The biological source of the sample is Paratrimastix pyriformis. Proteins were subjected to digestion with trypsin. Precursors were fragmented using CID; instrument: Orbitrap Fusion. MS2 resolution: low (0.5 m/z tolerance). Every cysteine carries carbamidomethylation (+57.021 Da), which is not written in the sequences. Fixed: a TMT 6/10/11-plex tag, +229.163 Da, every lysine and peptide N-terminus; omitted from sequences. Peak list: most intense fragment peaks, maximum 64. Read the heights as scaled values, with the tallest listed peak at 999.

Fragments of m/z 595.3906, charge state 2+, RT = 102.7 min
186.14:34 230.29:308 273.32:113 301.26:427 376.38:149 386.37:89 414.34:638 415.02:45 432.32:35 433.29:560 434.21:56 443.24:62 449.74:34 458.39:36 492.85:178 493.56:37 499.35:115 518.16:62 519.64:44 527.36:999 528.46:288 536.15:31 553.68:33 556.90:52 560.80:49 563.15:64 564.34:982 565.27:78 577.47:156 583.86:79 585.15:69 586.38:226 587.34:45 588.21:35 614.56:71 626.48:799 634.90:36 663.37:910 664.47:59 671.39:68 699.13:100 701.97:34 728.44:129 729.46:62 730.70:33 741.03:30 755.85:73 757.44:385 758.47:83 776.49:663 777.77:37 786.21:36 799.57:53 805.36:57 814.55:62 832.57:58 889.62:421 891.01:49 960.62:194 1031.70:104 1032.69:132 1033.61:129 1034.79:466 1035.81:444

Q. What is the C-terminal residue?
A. That is lysine (K).

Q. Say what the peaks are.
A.
a1: 273.32
b1: 301.26
y1: 376.38
a2: 386.37
b2: 414.34
y2: 433.29
y2+i: 434.21
a3: 499.35
b3: 527.36
b3+i: 528.46
y3: 564.34
y3+i: 565.27
prec-H2O^2: 586.38
b4: 626.48
y4: 663.37
y4+i: 664.47
b5: 757.44
b5+i: 758.47
y5: 776.49
b6: 814.55
y6: 889.62

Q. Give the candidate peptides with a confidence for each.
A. ALLVMGK (99%)

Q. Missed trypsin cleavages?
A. Zero.

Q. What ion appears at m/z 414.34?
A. Ion b2 is the peak at m/z 414.34: the first 2 residues (AL), charge 1+.

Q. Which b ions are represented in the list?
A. b1, b2, b3, b4, b5 and b6.

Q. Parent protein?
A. Phosphorylated CTD-interacting factor 1 (PAPYR_10961, A0ABQ8U7Q3), residues 678 to 684.